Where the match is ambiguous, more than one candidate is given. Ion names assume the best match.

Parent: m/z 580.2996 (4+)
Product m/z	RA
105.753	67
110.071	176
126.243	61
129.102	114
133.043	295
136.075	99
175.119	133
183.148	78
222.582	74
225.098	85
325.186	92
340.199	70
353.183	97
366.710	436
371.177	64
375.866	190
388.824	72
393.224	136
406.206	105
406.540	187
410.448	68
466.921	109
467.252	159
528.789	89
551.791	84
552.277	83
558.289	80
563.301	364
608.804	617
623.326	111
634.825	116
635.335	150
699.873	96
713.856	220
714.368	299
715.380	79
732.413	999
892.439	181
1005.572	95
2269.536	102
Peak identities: 175.119 = y1 +R; 393.224 = y3 +AF; 732.413 = y5 +PK(+114.04); 366.710 = y5++; 892.439 = y6 +C(+57.02); 551.791 = y8++ +PL; 528.789 = b10++; 608.804 = b11++ +C(+57.02); 406.206 = b11+++; 715.380 = y5-NH3; 225.098 = int(SH); 340.199 = int(PK(+114.04)); 371.177 = int(C(+57.02)PL); 110.071 = H immonium; 133.043 = C(cam) immonium
Putative peptide: LSHSGLRPHAC(+57.02)PLC(+57.02)PK(+114.04)AFR
Confidence: fairly high
Could also be: none in contention
Formula: C100H160N34O26S2; Matched intensity: 53%; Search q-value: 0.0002; Protein: Zinc finger protein 579 (ZNF579, Q8NAF0); Location: 64-82; Species: Homo sapiens

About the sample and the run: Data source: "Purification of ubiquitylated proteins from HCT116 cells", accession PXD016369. Origin (species): Homo sapiens. The sample: strain: HCT116; material: cells; health: colon carcinoma; treatment: untreated; dose: 0 M; time: 0 min; extract: di-Gly peptide enrichment of TUBE-captured ubiquitylated proteins. Proteolysis was carried out with trypsin. The measurements were made on Q Exactive.